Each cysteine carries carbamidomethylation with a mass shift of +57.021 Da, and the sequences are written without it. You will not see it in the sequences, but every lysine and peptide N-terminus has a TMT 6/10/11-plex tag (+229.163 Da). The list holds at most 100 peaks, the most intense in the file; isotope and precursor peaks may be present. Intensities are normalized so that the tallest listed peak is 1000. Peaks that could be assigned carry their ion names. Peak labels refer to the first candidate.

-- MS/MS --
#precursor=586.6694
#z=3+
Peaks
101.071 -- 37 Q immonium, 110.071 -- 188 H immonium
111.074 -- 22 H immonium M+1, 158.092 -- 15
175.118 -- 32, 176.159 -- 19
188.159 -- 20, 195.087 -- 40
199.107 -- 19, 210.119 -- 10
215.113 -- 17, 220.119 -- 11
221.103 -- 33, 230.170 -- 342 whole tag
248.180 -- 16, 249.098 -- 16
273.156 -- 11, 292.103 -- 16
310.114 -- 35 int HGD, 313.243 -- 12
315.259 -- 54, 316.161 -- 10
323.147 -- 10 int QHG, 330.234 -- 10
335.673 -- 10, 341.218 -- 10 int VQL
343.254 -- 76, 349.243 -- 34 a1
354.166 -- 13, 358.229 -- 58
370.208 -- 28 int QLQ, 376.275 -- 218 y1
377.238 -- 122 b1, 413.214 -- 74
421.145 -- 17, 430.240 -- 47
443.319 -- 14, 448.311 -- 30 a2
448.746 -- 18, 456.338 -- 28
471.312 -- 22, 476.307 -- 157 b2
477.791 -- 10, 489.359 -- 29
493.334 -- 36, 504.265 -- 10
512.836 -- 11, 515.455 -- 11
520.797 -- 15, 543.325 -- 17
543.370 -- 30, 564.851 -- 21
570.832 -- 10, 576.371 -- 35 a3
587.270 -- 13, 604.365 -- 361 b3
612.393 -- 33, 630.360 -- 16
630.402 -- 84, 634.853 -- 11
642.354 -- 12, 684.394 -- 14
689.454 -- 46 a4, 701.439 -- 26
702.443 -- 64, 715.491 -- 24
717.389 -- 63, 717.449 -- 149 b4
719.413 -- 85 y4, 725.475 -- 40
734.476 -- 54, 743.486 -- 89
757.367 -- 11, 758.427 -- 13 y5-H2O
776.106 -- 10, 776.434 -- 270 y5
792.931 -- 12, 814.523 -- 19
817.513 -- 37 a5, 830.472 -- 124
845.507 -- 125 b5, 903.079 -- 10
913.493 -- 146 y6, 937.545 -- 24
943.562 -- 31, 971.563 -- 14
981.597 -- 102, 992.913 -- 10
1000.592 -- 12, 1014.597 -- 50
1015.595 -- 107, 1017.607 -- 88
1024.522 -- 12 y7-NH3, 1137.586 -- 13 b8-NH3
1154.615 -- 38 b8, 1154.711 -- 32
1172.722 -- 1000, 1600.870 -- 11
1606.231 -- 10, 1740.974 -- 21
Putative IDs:
* FVQLQHGDIDK (99%)
Formula: C74[13C]8H130N18[15N]2O22 | Calculated mass: 1756.9878 Da | Mass error: -0.8 ppm | Cleavages seen: 9 of 10 | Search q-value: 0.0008 | Neutral mass: 1756.986 Da | Order not fixed by the main ion series: I9-D10

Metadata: Material from Mus musculus was analysed. Sample conditions: strain: C57BL/6J; genotype: wild type. Proteins were cut into peptides with trypsin. Measured on Orbitrap Fusion Lumos.